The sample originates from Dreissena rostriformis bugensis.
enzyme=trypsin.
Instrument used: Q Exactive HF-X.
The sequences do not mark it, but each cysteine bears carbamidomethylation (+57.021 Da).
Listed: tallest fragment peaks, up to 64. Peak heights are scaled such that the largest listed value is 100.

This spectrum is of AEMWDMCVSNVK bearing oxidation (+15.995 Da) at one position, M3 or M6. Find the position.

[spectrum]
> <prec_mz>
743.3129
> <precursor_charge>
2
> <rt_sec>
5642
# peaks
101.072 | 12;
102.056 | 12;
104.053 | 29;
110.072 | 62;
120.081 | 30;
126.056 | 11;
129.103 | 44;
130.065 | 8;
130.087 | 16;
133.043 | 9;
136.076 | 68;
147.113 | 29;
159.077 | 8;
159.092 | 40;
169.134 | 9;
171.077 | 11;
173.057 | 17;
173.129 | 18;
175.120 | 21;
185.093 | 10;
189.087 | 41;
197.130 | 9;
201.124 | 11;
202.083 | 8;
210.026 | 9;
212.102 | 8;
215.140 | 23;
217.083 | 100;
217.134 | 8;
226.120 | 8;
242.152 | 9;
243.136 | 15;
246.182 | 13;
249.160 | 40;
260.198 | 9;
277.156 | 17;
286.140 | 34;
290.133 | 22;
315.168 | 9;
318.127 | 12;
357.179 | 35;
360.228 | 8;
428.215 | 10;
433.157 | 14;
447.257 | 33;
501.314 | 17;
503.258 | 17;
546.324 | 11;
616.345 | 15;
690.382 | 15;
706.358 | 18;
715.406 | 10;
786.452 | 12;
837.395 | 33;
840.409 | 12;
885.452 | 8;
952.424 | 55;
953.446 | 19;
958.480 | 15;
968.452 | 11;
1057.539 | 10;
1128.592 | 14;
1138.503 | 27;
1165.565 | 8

The peptide is AEM(+15.99)WDMCVSNVK, with the modification on M3. The modification must be on M3, not on M6, to fit y7 at 837.395, y8 at 952.424 and y9 at 1138.503.

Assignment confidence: almost certain
Interpreted peaks:
- y8, 952.424
- y1-H2O, 129.103
- imm. W, 159.092
- y7, 837.395
- y4, 447.257
- y1, 147.113
- imm. M, 104.053
- y9, 1138.503
- y6, 706.358
- y1-NH3, 130.087
- WDM internal, 433.157
- y2, 246.182
- imm. E, 102.056
- y5, 546.324
- imm. C(cam), 133.043
- y3, 360.228